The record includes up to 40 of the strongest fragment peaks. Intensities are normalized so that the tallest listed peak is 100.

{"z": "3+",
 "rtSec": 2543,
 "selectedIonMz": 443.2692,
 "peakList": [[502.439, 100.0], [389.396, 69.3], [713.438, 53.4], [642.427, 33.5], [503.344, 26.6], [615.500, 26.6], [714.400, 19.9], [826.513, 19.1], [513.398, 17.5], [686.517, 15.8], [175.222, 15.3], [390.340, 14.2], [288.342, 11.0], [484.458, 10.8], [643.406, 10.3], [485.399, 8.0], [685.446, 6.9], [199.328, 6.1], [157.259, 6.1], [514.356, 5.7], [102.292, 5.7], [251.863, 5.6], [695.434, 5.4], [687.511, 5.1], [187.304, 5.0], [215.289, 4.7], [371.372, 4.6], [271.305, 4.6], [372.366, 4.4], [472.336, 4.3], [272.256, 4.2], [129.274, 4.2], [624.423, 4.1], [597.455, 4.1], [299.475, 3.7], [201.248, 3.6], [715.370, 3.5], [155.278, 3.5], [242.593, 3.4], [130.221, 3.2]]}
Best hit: KLEAAEALLTLR
P(correct): 0.60
Neutral mass: 1326.786 Da
Fragment ions: no ion series assigned

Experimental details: Recorded for this sample: run type: standard. Fragmentation was done with HCD. Sample: chemically synthesised peptides.